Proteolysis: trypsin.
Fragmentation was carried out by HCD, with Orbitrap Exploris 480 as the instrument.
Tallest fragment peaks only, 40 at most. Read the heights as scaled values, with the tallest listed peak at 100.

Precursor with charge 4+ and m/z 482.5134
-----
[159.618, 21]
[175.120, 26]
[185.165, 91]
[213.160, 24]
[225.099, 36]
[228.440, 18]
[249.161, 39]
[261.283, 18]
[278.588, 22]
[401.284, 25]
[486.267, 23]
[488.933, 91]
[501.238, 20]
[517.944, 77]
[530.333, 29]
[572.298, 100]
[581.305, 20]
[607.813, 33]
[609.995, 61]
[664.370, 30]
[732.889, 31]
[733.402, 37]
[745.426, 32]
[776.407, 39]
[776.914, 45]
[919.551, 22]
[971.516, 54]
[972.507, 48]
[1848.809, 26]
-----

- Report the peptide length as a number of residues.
  Residues: 16.

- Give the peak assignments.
  - 175.120: y1 +R
- 401.284: y3 +II
- 530.333: y4 +E
- 745.426: y6 +SQ
- 971.516: y8 +PE
- 486.267: y8^2
- 607.813: y10^2 +DK
- 664.370: y11^2 +L
- 732.889: y12^2 +H
- 488.933: y12^3
- 776.407: y13^2 +S
- 517.944: y13^3
- 572.298: y14^3 +Y
- 609.995: y15^3 +L
- 213.160: b2 +VL
- 185.165: a2
- 225.099: internal SH
- 776.914: y13^2 isotope

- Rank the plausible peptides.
  VLYSHLDKPESQEIIR (confidence 99%)

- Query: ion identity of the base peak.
  What appears at m/z 572.298 is y14^3, namely the last 14 residues (YSHLDKPESQEIIR), charge 3+.

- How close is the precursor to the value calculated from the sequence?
  We calculate m/z 482.5125, so the error is +1.8 ppm.

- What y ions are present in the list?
  y1, y3, y4, y6, y8, y10, y11, y12, y13, y14 and y15.